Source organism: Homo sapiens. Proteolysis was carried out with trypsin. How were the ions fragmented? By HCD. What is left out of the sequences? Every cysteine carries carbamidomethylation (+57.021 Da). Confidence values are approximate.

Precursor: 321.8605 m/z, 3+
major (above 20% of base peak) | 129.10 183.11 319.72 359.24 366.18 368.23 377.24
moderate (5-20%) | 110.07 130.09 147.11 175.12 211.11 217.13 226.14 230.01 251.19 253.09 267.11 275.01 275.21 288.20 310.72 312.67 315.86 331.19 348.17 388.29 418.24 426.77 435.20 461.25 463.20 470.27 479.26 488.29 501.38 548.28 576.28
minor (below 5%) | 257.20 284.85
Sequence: (pyro)-QVDHLIKK - 0.99
Modifications: cyclisation to pyroglutamate on the N-terminus
Formula: C44H74N12O12
Monoisotopic mass: 962.5549 Da
Protein match: FAST kinase domain-containing protein 4 (TBRG4, Q969Z0)
Residues: 71-78
Observed mass: 962.560 Da
Order not shown by the fragments: none
Fragment annotation:
y1 147.11
y2 275.21
y3 388.29
y4 501.38
y4^2 251.19
y5^2 319.72
y6^2 377.24
y7^2 426.77
y7^3 284.85
b2 211.11
b4 463.20
b5 576.28
y1-18 129.10
y1-17 130.09
y2-18 257.20
y6-18^2 368.23
a2 183.11
a4 435.20
a5 548.28
p-18^3 315.86
internal DH 253.09
internal DHL 366.18
internal DHLI 479.26
imm H 110.07